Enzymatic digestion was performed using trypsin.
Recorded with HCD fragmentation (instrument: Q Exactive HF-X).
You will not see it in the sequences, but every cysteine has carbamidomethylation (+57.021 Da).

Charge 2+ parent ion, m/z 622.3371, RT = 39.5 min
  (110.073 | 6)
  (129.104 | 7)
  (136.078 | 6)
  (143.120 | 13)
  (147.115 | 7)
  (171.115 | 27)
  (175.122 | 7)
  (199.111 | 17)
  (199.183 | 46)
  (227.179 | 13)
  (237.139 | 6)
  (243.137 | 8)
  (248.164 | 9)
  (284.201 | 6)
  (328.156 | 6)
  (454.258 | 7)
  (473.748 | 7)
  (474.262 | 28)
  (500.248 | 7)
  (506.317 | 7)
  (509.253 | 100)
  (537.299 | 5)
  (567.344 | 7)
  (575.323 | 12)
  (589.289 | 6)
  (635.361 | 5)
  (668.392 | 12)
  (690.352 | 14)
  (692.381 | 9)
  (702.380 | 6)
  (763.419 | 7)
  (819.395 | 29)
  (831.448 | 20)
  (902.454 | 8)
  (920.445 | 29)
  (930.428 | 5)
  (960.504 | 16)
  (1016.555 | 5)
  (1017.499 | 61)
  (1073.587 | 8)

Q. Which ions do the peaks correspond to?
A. 175.122 [y1 +R], 575.323 [y5], 690.352 [y6 +D], 819.395 [y7 +E], 920.445 [y8 +T], 1017.499 [y9 +P], 509.253 [y9++], 227.179 [b2 +II], 500.248 [y9-H2O++], 199.183 [a2], 171.115 [internal PT-CO], 199.111 [internal PT], 243.137 [internal EL], 328.156 [internal PTE]

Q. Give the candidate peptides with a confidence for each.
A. {"IIPTEDAELSR": "99%"}
Looks chimeric with: HVVGLEGANSAEIDPETK (3+, m/z 622.65): 147.115 [y1], 237.139 [b2], 248.164 [y2], 474.262 [y4], 506.317 [b5], 589.289 [y5], 635.361 [b6], 692.381 [b7], 702.380 [y6], 763.419 [b8], 902.454 [y8]